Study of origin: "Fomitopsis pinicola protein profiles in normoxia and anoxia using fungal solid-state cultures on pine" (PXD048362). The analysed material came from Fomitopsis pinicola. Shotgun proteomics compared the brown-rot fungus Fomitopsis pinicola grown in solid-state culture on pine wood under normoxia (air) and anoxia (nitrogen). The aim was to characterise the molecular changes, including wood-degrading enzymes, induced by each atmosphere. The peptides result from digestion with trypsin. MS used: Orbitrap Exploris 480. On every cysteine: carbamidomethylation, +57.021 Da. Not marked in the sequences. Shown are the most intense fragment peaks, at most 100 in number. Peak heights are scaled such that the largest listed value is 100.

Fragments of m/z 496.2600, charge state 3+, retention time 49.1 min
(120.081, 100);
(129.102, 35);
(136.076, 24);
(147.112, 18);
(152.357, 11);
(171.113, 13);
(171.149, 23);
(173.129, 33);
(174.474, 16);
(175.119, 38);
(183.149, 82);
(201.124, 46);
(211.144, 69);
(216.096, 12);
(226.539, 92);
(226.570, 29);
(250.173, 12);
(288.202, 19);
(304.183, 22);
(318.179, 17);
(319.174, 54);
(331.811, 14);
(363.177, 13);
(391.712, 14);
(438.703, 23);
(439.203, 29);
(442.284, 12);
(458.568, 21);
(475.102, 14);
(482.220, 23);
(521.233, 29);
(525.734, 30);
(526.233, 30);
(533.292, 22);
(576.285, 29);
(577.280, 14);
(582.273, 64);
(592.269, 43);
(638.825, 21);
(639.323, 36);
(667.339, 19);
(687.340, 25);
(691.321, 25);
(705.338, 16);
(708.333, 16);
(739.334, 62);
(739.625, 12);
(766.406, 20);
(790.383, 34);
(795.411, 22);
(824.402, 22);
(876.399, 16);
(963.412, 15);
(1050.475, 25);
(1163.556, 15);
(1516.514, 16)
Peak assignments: 120.081 = imm F, 173.129 = int LS-CO, 175.119 = y1, 183.149 = a2, 201.124 = int LS, 211.144 = b2, 319.174 = y3, 438.703 = y8++, 458.568 = y13+++, 482.220 = y9++, 521.233 = y5, 525.734 = y10++, 526.233 = y10++ isotope, 582.273 = y11++, 592.269 = y6, 638.825 = y12++, 687.340 = y13++, 739.334 = y7, 876.399 = y8, 963.412 = y9, 1050.475 = y10, 1163.556 = y11
Candidates: {"IPLLSSHFASDGSR": "confident, 99%"}
Modified residues: none | Elemental formula: C65H103N19O21 | Precursor mass error: +0.4 ppm | Intensity explained: 54% | Protein: Glucose-methanol-choline oxidoreductase N-terminal domain-containing protein (FOMPIDRAFT_129733, S8F520) | Observed mass: 1485.758 Da | Stretches of unproven order: S10-D11, G12-S13